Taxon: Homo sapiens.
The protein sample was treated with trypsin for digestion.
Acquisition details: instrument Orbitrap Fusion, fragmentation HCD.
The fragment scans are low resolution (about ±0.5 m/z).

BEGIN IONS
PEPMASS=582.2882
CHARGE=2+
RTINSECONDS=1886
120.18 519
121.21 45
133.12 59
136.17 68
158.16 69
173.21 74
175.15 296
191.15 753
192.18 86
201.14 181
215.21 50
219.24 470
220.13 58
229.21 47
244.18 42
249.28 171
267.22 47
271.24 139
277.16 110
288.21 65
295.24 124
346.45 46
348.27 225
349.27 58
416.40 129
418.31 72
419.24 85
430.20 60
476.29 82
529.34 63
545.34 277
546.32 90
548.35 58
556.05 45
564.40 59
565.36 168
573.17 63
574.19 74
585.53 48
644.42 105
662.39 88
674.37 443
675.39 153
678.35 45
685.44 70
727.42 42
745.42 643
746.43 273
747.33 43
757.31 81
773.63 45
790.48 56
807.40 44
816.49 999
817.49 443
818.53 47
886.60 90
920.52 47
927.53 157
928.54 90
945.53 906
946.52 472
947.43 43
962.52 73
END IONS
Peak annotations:
| m/z | ion |
|---|---|
| 175.15 | y1 +R |
| 288.21 | y2 +L |
| 416.40 | y3 +Q |
| 545.34 | y4 +E |
| 674.37 | y5 +E |
| 745.42 | y6 +A |
| 816.49 | y7 +A |
| 945.53 | y8 +E |
| 219.24 | b2 +AF |
| 348.27 | b3 +E |
| 419.24 | b4 +A |
| 158.16 | y1-NH3 |
| 271.24 | y2-NH3 |
| 727.42 | y6-H2O |
| 927.53 | y8-H2O |
| 201.14 | b2-H2O |
| 191.15 | a2 |
| 120.18 | imm(F) |
| 546.32 | y4 M+1 |
| 675.39 | y5 M+1 |
| 746.43 | y6 M+1 |
| 817.49 | y7 M+1 |
| 946.52 | y8 M+1 |
Call: AFEAAEEQLR [99%]
Calculated monoisotopic mass: 1162.5619 Da
Precursor mass error: -0.0 ppm
Matched intensity: 73%
Bond coverage: 8 of 9
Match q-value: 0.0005
Protein match: Beta-ureidopropionase (UPB1, Q9UBR1)
Precursor neutral mass: 1162.562 Da
Peptide ends: one end was not made by the enzyme